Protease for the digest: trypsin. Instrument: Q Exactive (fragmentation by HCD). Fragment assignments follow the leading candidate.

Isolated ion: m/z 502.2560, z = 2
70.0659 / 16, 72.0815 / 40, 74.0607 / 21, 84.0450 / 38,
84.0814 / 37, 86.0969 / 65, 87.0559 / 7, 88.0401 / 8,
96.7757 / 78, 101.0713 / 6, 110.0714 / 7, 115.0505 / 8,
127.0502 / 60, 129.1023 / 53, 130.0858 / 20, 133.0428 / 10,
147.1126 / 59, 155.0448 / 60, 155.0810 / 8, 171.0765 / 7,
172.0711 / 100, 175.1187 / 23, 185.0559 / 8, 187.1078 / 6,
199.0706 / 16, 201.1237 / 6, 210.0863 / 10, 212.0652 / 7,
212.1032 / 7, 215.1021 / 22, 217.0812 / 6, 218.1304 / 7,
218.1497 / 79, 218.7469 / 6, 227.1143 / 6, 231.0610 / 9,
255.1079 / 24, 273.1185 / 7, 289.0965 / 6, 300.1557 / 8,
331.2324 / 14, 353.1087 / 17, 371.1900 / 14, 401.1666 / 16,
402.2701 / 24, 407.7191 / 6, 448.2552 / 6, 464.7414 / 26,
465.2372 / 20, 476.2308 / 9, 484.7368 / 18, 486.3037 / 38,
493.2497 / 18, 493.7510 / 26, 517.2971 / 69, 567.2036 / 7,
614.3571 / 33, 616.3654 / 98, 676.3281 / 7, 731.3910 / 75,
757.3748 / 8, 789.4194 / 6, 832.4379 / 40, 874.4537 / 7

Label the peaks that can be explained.
y1 at 147.1126; y2 at 218.1497; y3 at 331.2324; y4 at 402.2701; y5 at 517.2971; y6 at 616.3654; y7 at 731.3910; y8 at 832.4379; b2 at 172.0711; b3 at 273.1185; y1-H2O at 129.1023; y1-NH3 at 130.0858; y2-NH3 at 201.1237; y8-H2O(2+) at 407.7191; y9-H2O(2+) at 464.7414; b2-NH3 at 155.0448; b3-H2O at 255.1079; prec-H2O(2+) at 493.2497; int. DV-CO at 187.1078; int. TD-H2O at 199.0706; int. DV at 215.1021; int. TD at 217.0812; int. DAI at 300.1557; int. DAIA at 371.1900; int. DVDA at 401.1666; Imm-V at 72.0815; Imm-T at 74.0607; Imm-K-NH3 at 84.0814; Imm-L/I at 86.0969; Imm-N at 87.0559; Imm-D at 88.0401

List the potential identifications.
1) GNTDVDAIAK 0.99

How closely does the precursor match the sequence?
m/z (calc) = 502.2564; error = -0.7 ppm.